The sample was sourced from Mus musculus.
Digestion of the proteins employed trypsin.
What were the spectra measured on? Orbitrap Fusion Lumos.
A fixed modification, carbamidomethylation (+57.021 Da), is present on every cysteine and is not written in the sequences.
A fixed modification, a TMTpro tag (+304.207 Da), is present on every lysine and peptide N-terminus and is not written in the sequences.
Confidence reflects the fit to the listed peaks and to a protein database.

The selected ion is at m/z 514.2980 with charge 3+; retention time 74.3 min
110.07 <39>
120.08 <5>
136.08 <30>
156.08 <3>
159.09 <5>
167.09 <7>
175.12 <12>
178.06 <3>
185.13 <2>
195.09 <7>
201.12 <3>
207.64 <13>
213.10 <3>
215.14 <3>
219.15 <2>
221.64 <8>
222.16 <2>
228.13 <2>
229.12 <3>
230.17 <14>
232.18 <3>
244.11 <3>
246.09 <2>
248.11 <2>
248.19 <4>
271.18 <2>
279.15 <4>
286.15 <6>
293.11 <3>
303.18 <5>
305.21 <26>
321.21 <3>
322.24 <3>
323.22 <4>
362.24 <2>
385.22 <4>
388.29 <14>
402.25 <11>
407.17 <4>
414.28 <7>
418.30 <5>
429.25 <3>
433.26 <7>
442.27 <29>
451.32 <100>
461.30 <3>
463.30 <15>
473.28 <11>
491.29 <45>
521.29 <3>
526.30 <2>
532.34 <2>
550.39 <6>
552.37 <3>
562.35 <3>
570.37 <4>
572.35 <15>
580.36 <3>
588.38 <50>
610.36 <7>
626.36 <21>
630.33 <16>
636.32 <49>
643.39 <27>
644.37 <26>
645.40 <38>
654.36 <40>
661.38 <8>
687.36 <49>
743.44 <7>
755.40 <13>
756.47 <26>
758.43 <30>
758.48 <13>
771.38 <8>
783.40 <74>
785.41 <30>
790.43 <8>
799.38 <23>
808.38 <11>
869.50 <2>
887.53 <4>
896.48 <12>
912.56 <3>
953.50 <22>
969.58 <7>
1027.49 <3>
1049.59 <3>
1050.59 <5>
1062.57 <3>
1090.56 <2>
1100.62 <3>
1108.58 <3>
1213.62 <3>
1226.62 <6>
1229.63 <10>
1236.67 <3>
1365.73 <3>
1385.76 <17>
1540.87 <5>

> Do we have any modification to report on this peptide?
No modifications to list.

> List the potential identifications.
WYELGHK, near certain

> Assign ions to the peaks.
451.32: y1, 588.38: y2, 645.40: y3, 758.48: y4, 887.53: y5, 1050.59: y6, 491.29: b1, 654.36: b2, 783.40: b3, 896.48: b4, 953.50: b5, 1090.56: b6, 570.37: y2-18, 463.30: a1, 626.36: a2, 755.40: a3, 1062.57: a6, 1540.87: p, 167.09: internal-GH-28, 195.09: internal-GH, 293.11: internal-YE, 110.07: imm(H), 136.08: imm(Y), 159.09: imm(W), 305.21: whole tag